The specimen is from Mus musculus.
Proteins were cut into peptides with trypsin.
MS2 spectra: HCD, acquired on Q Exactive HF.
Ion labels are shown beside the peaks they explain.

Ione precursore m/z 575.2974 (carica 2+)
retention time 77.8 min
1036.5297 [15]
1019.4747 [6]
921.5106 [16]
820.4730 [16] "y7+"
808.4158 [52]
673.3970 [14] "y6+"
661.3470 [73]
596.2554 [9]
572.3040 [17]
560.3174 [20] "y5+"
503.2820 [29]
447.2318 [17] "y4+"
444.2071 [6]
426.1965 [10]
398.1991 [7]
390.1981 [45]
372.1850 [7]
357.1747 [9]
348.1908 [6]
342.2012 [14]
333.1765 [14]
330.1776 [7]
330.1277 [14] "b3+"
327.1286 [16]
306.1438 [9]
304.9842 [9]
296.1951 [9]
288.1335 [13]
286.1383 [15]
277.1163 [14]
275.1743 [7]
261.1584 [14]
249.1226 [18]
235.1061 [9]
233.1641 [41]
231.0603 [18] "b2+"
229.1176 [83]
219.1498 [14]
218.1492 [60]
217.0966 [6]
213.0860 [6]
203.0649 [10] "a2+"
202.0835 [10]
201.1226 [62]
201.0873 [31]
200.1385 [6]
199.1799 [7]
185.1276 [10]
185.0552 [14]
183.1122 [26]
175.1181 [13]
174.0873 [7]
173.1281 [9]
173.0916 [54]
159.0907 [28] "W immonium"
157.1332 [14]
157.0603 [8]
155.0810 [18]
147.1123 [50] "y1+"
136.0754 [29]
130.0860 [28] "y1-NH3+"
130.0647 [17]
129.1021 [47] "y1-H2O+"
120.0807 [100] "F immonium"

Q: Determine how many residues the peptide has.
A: A total of 10 residues.

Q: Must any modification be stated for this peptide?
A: Modifications to report: none.

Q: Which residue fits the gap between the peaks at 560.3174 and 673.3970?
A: A gap of 113.0796 fits leucine or isoleucine (L/I), residue mass 113.0841.

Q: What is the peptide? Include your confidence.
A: DDVFIIGGWK
Certainty: almost certain, 99%
Other candidates: none